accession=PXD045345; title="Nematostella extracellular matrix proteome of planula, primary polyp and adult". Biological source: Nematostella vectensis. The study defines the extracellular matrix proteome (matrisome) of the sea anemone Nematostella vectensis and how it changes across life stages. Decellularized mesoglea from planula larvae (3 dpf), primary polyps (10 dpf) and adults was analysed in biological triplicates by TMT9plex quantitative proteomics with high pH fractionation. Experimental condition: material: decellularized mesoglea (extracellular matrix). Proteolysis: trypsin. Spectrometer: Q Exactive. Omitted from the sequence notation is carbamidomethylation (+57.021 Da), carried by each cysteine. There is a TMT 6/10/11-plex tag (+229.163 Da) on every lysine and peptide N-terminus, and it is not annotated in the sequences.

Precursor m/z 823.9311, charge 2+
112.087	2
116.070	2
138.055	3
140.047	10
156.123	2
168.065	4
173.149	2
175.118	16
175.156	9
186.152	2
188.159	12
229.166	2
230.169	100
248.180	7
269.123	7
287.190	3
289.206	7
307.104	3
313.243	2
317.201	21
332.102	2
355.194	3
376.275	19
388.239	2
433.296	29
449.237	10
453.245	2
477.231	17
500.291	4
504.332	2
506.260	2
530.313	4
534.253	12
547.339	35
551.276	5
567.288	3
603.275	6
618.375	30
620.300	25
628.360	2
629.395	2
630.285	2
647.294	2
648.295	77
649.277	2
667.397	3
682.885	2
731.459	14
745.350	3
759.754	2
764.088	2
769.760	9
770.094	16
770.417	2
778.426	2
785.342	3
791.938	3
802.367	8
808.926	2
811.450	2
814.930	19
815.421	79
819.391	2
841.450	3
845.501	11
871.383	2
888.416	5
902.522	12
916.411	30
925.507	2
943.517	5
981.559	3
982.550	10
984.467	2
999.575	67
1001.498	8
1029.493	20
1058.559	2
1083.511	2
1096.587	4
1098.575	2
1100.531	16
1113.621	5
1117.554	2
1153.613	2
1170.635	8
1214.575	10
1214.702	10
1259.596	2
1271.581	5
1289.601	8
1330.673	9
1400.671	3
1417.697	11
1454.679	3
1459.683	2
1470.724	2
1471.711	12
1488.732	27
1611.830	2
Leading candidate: SCGNPGNLANGK (90%)
PTMs: only the fixed ones
Molecular formula: C62[13C]8H117N19[15N]2O22S
Theoretical neutral mass: 1645.8612 Da
Explained intensity: 74%
Organism: Nematostella vectensis
Assigned peaks:
| m/z | ion |
|---|---|
| 230.169 | intact tag |
| 269.123 | int. GNP |
| 289.206 | a(1)+ |
| 317.201 | b(1)+ |
| 332.102 | int. CGN |
| 376.275 | y(1)+ |
| 433.296 | y(2)+ |
| 449.237 | a(2)+ |
| 453.245 | int. PGNLA |
| 477.231 | b(2)+ |
| 500.291 | y(8)++ |
| 506.260 | a(3)+ |
| 530.313 | y(3)-NH3+ |
| 534.253 | b(3)+ |
| 547.339 | y(3)+ |
| 567.288 | int. PGNLAN |
| 618.375 | y(4)+ |
| 620.300 | a(4)+ |
| 630.285 | b(4)-H2O+ |
| 648.295 | b(4)+ |
| 731.459 | y(5)+ |
| 745.350 | b(5)+ |
| 785.342 | b(6)-NH3+ |
| 802.367 | b(6)+ |
| 814.930 | p-H2O++ |
| 815.421 | p-NH3++ |
| 845.501 | y(6)+ |
| 888.416 | a(7)+ |
| 902.522 | y(7)+ |
| 916.411 | b(7)+ |
| 982.550 | y(8)-NH3+ |
| 999.575 | y(8)+ |
| 1001.498 | a(8)+ |
| 1029.493 | b(8)+ |
| 1083.511 | b(9)-NH3+ |
| 1096.587 | y(9)-NH3+ |
| 1100.531 | b(9)+ |
| 1113.621 | y(9)+ |
| 1153.613 | y(10)-NH3+ |
| 1170.635 | y(10)+ |
| 1214.575 | b(10)+ |
| 1330.673 | y(11)+ |